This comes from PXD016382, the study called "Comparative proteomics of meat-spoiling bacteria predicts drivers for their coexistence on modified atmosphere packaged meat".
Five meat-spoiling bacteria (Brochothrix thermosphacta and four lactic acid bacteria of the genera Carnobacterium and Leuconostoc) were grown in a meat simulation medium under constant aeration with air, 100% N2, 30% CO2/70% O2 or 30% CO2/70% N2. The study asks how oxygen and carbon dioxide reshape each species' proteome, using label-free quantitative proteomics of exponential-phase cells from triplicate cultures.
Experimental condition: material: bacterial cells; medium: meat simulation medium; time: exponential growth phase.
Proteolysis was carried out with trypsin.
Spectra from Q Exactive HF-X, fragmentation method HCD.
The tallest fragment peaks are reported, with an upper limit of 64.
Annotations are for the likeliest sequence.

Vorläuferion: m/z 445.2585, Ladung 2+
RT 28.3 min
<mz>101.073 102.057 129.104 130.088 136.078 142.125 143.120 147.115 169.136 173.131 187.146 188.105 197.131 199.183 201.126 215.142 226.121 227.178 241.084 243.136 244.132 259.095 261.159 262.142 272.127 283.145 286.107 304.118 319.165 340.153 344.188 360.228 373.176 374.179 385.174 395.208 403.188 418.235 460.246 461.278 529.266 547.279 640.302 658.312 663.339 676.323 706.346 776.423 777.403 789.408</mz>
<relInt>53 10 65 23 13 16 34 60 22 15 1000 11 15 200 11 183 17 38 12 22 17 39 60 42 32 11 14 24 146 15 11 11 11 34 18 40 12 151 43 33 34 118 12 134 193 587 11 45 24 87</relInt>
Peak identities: 147.115 (y1+), 261.159 (y2+), 360.228 (y3+), 461.278 (y4+), 663.339 (y6+), 776.423 (y7+), 227.178 (b2+), 129.104 (y1-H2O+), 130.088 (y1-NH3+), 244.132 (y2-NH3+), 199.183 (a2+)
Candidate sequences:
1) IISDTVNK: 0.99
Molecular formula: C38H68N10O14
Theoretical neutral mass: 888.4916 Da
Share of listed intensity explained: 19%
Backbone bonds with an ion: 6 of 7
Taxon: Leuconostoc gelidum
Neutral mass: 888.502 Da
Order not shown by the fragments: S3-D4